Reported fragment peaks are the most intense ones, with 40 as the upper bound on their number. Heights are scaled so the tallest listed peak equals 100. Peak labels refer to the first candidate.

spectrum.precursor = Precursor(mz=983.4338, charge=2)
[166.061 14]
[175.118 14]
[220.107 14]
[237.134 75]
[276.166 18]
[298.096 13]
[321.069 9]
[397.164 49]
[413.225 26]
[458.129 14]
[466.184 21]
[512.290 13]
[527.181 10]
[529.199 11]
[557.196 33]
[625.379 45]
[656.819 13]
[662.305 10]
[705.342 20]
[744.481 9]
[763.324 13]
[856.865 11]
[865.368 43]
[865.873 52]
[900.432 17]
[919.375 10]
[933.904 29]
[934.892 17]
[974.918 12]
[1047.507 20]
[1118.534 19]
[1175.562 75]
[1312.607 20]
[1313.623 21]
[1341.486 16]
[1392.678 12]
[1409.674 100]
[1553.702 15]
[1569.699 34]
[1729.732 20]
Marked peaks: {"175.118": "y1", "237.134": "b2", "276.166": "y2", "298.096": "int HC[Carbamidomethyl]", "321.069": "int C[Carbamidomethyl]C[Carbamidomethyl]", "397.164": "b3", "413.225": "y3", "458.129": "int HC[Carbamidomethyl]C[Carbamidomethyl]", "512.290": "y4", "529.199": "a4", "557.196": "b4", "625.379": "y5", "656.819": "y11^2", "705.342": "y12^2", "856.865": "y14-NH3^2", "865.368": "y14^2", "865.873": "y14^2 M+1", "900.432": "y7", "919.375": "b8", "933.904": "y15^2", "974.918": "p-NH3^2", "1047.507": "y8", "1118.534": "y9", "1175.562": "y10", "1312.607": "y11", "1341.486": "b11", "1409.674": "y12", "1569.699": "y13", "1729.732": "y14"}
First choice: VHC[Carbamidomethyl]C[Carbamidomethyl]PHGAFC[Carbamidomethyl]DLVHTR
Posterior probability: 99%
Mods: carbamidomethylation on C3, carbamidomethylation on C4 and carbamidomethylation on C10
Formula: C82H124N28O23S3
Intensity explained: 84%
Bond coverage: 14 of 15
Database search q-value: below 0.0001
Protein's organism: Homo sapiens
Precursor neutral mass: 1964.853 Da
Order taken from the database: C10-D11

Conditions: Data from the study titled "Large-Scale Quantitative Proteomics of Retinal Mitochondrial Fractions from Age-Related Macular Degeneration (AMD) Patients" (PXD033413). Origin (species): Homo sapiens. Recorded for this sample: material: retinal pigment epithelium, organelle-enriched fraction; clinical group: early AMD (Minnesota Grading System stage 2). Digestion enzyme: trypsin. Measured on Orbitrap Fusion Lumos.